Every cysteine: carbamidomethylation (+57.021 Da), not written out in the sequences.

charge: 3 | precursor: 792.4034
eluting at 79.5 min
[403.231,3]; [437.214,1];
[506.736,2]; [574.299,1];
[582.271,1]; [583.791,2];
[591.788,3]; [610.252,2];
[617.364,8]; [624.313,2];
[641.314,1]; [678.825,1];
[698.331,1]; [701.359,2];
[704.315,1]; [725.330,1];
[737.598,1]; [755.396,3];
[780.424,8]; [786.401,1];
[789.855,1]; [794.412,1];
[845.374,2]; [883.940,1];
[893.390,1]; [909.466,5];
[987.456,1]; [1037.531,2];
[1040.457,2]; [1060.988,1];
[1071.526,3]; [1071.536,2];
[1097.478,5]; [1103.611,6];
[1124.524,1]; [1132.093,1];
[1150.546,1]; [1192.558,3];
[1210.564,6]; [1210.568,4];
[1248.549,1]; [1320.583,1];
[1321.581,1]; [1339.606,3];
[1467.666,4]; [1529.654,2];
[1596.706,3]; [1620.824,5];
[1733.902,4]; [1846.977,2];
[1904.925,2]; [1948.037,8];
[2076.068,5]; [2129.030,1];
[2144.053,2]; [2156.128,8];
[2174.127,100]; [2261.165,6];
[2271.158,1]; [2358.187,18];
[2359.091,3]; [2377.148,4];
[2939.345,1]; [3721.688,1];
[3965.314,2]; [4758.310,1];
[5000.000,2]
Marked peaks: 701.36 y5, 1071.53 y8 +PSW, 1620.82 y13, 1733.90 y14 +L, 1846.98 y15 +I, 1948.04 y16 +T, 2174.13 y18 +PE, 2261.17 y19 +S, 755.40 b7, 591.79 y9-H2O²⁺, 2156.13 y18-H2O, 786.40 precursor-H2O³⁺, 437.21 int LHGE
Assignment: NSPETILLLHGEPSWSYLYR - 90%
Mods: none; Monoisotopic mass: 2374.1957 Da; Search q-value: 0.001; Measured neutral mass: 2374.188 Da

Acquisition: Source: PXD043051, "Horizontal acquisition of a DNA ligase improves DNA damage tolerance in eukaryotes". The material is from Adineta vaga. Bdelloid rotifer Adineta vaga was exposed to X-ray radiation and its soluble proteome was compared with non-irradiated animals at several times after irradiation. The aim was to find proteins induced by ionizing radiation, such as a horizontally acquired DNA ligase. Sample details: material: whole animal soluble protein extract. Protein digestion was performed with trypsin. The spectra were recorded on timsTOF Pro.